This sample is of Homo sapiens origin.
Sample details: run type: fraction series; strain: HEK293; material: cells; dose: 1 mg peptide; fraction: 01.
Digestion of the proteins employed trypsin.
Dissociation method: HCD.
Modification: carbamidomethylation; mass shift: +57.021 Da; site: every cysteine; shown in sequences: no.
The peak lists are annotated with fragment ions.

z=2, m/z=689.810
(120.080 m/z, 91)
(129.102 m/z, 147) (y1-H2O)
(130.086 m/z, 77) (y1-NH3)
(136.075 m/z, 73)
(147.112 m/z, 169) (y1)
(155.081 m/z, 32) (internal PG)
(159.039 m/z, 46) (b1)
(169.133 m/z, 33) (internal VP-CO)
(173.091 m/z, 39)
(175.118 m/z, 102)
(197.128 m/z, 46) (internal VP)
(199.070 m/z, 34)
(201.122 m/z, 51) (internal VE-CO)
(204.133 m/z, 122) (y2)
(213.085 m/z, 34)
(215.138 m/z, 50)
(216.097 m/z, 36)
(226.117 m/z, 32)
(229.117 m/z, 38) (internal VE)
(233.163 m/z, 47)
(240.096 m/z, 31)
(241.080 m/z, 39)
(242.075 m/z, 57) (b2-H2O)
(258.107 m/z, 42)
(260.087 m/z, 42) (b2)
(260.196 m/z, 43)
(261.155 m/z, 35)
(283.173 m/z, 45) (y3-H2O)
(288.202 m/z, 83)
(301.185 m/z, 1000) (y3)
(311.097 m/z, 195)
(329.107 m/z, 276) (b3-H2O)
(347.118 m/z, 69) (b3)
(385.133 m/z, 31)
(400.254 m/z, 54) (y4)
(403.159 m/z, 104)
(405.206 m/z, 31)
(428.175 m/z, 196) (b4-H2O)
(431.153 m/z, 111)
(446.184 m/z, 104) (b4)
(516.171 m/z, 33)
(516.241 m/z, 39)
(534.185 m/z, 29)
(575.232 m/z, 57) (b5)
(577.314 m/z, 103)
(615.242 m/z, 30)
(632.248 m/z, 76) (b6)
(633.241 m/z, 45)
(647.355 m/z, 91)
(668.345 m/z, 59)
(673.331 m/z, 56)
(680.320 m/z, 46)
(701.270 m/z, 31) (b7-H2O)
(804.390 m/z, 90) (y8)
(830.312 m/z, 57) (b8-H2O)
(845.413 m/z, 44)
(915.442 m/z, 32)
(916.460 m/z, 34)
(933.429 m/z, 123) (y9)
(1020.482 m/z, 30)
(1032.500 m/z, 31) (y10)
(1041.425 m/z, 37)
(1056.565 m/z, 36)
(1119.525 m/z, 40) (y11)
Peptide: [+43.0058]-DTSVEGSEMVPGK
Match probability: 0.99
Modifications: carbamylation on the N-terminus; Calculated monoisotopic mass: 1377.6082 Da; Intensity explained: 61%; Observed mass: 1377.605 Da; Stretches of unproven order: S7-M9